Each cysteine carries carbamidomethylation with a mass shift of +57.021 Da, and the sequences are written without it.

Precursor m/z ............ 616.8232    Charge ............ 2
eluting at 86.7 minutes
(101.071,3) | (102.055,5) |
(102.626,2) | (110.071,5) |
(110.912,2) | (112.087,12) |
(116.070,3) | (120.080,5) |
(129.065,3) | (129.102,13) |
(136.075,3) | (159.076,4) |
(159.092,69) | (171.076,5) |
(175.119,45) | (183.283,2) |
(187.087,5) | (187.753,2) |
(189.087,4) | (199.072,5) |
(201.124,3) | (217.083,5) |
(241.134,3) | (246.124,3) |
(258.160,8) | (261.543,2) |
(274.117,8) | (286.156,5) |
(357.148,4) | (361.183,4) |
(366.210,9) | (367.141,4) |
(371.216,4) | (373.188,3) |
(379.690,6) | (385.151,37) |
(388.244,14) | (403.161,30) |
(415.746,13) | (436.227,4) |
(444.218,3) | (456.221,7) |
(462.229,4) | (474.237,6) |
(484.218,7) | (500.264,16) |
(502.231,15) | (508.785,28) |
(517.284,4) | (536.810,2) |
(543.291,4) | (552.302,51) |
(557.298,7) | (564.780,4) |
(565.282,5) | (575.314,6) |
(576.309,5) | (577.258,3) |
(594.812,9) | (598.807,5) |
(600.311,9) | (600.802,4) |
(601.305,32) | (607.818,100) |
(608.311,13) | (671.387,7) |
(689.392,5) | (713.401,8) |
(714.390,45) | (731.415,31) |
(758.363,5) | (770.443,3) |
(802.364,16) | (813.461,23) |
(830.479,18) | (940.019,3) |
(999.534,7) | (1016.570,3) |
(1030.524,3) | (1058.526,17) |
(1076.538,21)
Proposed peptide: ESWVITEGRR
Posterior probability: 0.99
Calculated monoisotopic mass: 1231.6309 Da
Cleavages seen: 7 of 9
Protein match: Cytochrome c oxidase subunit 26, mitochondrial (COX26, Q2V2P9)
Location: 26-35
Protein's organism: Saccharomyces cerevisiae
Precursor neutral mass: 1231.632 Da
Cleavage: one end was not made by the enzyme
Residues the ladder does not order: I5-T6, G8-R9
Fragment matches:
- 102.055: a1
- 112.087: imm. R-NH3
- 159.092: imm. W
- 175.119: y1
- 189.087: a2
- 199.072: b2-H2O
- 217.083: b2
- 246.124: SW-CO internal
- 258.160: WV-CO internal
- 274.117: SW internal
- 286.156: WV internal
- 366.210: y6^2+
- 371.216: y3-NH3
- 373.188: SWV internal
- 385.151: b3-H2O
- 388.244: y3
- 403.161: b3
- 415.746: y7^2+
- 444.218: TEGR internal
- 474.237: a4
- 484.218: b4-H2O
- 502.231: b4
- 508.785: y8^2+
- 517.284: y4
- 543.291: y9-H2O^2+
- 552.302: y9^2+
- 601.305: y5-NH3
- 607.818: precursor-H2O^2+
- 608.311: precursor-NH3^2+
- 713.401: y6-H2O
- 714.390: y6-NH3
- 731.415: y6
- 813.461: y7-NH3
- 830.479: y7
- 999.534: y8-NH3
- 1016.570: y8
- 1058.526: b9

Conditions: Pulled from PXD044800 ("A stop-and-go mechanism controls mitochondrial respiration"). The sample originates from Saccharomyces cerevisiae. Conditions of this sample: material: mitochondria. Digested with trypsin. For these measurements the instrument was Orbitrap Exploris 480.